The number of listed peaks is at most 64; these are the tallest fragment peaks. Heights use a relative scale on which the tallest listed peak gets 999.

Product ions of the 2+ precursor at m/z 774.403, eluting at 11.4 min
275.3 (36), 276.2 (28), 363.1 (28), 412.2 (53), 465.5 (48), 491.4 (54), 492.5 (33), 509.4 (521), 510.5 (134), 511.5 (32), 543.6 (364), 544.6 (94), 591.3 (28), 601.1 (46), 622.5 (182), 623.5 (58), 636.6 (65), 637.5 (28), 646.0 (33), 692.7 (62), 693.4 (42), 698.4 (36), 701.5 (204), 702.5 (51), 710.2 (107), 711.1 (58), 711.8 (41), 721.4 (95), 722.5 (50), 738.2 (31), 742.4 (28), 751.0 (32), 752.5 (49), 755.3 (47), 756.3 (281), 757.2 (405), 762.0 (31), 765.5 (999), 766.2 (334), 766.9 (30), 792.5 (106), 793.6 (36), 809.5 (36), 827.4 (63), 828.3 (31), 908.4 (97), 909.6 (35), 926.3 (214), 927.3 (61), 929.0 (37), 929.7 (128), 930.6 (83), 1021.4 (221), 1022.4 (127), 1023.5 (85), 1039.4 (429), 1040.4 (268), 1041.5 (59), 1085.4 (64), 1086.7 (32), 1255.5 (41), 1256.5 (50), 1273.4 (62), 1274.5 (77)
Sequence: EFADGVHAVIPHQK
Confidence in the match: 99%
Mods: none
Molecular formula: C70H106N20O20
Theoretical neutral mass: 1546.7892 Da
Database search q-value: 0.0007
Source protein: Isocitrate lyase (LEL_04685, A0A162K4J3)
Observed mass: 1546.791 Da
Order taken from the database: F2-D4, G5-V6, Q13-K14
Assigned peaks:
275.3  y(2)
412.2  y(3)
465.5  y(8)(2+)
491.4  y(4)-18
509.4  y(4)
510.5  y(4) M+1
543.6  y(10)(2+)
591.3  a(6)
622.5  y(5)
623.5  y(5) M+1
710.2  y(13)(2+)
721.4  y(6)
722.5  y(6) M+1
738.2  b(7)-18
756.3  b(7)
765.5  p-18(2+)
792.5  y(7)
793.6  y(7) M+1
809.5  b(8)-18
827.4  b(8)
828.3  b(8) M+1
908.4  b(9)-18
909.6  b(9)-18 M+1
926.3  b(9)
927.3  b(9) M+1
929.7  y(8)
930.6  y(8) M+1
1021.4  b(10)-18
1022.4  b(10)-18 M+1
1039.4  b(10)
1040.4  b(10) M+1
1255.5  b(12)-18

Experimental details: The protease used was trypsin. The instrument in this experiment was LTQ Orbitrap. The fragment scans are low resolution (about ±0.5 m/z).